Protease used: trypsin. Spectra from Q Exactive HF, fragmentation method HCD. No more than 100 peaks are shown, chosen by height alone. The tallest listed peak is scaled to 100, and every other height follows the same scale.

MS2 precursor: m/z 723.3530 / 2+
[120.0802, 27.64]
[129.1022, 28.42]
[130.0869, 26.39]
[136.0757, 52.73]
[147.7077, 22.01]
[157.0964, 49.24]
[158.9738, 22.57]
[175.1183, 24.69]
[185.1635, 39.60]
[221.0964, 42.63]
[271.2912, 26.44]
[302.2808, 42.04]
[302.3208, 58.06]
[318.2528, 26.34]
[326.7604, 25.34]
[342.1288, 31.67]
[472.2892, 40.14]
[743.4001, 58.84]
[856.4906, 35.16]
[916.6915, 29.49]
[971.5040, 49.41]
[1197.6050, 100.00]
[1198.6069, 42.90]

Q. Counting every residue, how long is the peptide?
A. Its length is 13 residues.

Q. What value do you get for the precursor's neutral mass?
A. 1444.691 Da. Working: subtract the proton mass 1.00728 from the m/z, then multiply by 2.

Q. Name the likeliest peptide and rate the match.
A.
1. M(ox)TPEDLGVDISPR (high, 99%)

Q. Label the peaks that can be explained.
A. y11 = 1197.6050, y7 = 743.4001, y9 = 971.5040, GV internal = 157.0964, y11 isotope = 1198.6069, a2 = 221.0964, y4 = 472.2892, y8 = 856.4906, PED internal = 342.1288, GV-CO internal = 129.1022, y1 = 175.1183

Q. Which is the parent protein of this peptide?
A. Probable electron transfer flavoprotein subunit beta (G6F51_000499, A0A9P7BUX0, Rhizopus oryzae), residues 209 to 221.